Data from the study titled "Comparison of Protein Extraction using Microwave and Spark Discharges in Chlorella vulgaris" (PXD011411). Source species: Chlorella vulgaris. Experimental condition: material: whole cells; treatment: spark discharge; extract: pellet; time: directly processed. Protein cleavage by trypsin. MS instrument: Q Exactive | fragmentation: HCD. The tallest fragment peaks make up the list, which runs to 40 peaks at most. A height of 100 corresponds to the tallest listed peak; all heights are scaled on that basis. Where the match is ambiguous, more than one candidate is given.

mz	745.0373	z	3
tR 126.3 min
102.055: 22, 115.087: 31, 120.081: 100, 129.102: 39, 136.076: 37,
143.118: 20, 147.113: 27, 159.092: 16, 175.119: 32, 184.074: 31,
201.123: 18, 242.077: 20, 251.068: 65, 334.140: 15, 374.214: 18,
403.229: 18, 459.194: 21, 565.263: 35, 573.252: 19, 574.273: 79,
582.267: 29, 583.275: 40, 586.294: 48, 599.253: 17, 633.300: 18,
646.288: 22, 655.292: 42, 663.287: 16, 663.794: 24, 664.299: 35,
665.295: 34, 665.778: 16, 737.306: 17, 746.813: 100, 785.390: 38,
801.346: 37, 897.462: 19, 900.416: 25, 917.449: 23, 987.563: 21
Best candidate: M(+15.99)LVPM(+15.99)VDVVFADVAQPDQAR [0.90]
Modifications: oxidation on M1 and oxidation on M5
Monoisotopic mass: 2232.0919 Da
Mass error: -0.8 ppm
Matched intensity: 23%
Cleavages seen: 5 of 19
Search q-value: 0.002
From protein: rRNA 2'-O-methyltransferase fibrillarin (D9Q98_000845, A0A9D4Z210)
Position in protein: 224-243
Stretches of unproven order: M1-V8, V9-V13, A14-Q15, P16-D17, Q18-A19
Peaks accounted for: 120.081: F immonium, 175.119: y1, 334.140: FAD internal, 374.214: y3, 459.194: PM(+15.99)VD internal, 586.294: y5, 785.390: y7, 917.449: b8